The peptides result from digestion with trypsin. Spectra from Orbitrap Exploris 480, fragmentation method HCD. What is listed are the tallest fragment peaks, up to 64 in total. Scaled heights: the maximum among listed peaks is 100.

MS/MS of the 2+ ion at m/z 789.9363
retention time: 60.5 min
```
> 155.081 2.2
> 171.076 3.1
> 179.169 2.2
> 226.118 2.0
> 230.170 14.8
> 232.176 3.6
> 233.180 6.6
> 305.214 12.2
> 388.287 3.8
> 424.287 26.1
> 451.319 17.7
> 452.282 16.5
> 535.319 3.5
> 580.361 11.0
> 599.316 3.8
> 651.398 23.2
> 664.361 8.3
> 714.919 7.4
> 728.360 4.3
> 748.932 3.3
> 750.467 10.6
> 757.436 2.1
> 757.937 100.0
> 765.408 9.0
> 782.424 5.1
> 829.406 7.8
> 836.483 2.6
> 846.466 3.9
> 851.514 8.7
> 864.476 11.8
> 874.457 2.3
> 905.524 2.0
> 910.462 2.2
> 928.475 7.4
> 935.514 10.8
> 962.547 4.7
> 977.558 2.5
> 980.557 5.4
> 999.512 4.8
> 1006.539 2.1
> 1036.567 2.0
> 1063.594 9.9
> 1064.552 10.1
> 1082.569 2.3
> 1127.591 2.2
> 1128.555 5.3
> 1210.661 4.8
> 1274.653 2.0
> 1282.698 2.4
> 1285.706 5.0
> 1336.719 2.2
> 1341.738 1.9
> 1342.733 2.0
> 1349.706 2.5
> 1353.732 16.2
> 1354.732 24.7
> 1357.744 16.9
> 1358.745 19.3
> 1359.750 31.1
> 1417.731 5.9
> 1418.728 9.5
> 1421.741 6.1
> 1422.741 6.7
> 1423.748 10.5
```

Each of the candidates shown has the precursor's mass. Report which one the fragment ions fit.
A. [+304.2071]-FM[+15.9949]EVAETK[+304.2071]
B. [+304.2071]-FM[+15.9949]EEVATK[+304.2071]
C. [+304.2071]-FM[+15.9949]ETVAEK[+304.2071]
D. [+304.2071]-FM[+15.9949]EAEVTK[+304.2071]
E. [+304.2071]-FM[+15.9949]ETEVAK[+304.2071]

Answer: C, [+304.2071]-FM[+15.9949]ETVAEK[+304.2071].

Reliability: near certain
Fragment matches:
  451.32 y1 +K[+304.2071]
  580.36 y2 +E
  651.40 y3 +A
  750.47 y4 +V
  851.51 y5 +T
  980.56 y6 +E
  1127.59 y7 +M[+15.9949]
  452.28 b1 +[+304.2071]-F
  599.32 b2 +M[+15.9949]
  728.36 b3 +E
  829.41 b4 +T
  928.48 b5 +V
  999.51 b6 +A
  1128.56 b7 +E
  962.55 y6-H2O
  1063.59 y7-CH4SO
  535.32 b2-CH4SO
  664.36 b3-CH4SO
  765.41 b4-CH4SO
  864.48 b5-CH4SO
  910.46 b5-H2O
  935.51 b6-CH4SO
  1064.55 b7-CH4SO
  424.29 a1
  757.94 prec-CH4SO²⁺
  305.21 cleaved tag